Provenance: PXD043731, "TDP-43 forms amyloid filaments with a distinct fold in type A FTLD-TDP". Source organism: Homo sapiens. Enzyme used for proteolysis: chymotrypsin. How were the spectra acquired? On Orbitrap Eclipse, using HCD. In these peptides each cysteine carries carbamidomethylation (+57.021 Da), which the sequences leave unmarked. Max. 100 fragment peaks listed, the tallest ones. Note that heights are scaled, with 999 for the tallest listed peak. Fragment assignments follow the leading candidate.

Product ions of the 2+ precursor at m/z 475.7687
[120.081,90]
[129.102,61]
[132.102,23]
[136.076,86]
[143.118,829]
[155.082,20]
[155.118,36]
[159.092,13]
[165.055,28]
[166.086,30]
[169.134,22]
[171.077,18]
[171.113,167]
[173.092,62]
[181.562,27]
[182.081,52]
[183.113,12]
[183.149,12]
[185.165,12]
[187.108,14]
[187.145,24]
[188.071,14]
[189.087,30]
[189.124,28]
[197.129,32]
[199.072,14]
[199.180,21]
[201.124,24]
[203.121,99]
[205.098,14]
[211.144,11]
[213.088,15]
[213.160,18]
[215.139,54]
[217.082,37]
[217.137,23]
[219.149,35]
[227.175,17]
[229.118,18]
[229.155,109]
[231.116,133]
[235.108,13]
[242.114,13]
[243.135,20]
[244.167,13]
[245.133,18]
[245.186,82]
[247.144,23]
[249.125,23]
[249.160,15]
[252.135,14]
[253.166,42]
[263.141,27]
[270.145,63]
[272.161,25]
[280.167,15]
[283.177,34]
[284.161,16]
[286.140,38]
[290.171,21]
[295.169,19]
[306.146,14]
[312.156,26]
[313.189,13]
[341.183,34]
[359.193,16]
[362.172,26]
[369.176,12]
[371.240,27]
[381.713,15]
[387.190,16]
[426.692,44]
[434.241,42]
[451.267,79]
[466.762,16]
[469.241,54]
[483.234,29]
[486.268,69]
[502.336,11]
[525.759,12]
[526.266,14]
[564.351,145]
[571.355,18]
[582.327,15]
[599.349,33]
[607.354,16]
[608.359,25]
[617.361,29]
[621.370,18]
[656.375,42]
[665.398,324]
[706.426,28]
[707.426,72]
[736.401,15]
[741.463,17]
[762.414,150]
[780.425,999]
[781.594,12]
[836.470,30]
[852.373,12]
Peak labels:
ion	m/z
Y immonium	136.076
a2	143.118
b2	171.113
y1	182.081
internal TI-CO	187.145
internal DT-CO	189.087
internal TI-H2O	197.129
internal DT-H2O	199.072
internal ID-CO	201.124
internal TI	215.139
internal DT	217.082
internal ID	229.118
b3	286.140
y2	295.169
a4	359.193
b4-H2O	369.176
internal TIR	371.240
y6-H2O(2+)	381.713
b4	387.190
y3-NH3	434.241
y3	451.267
parent-H2O(2+)	466.762
internal DTIR	486.268
y4	564.351
b6	656.375
y5	665.398
y6-H2O	762.414
y6	780.425
What it could be:
#1 GIDTIRLY: confident
Monoisotopic mass: 949.5233 Da
Precursor mass error: -0.5 ppm
Intensity explained: 62%
Bond coverage: 6 of 7
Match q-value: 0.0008
Protein: Leucine--tRNA ligase, mitochondrial (LARS2, Q15031)
Protein positions: 658-665
Species: Homo sapiens
Observed mass: 949.523 Da
Order not shown by the fragments: G1-I2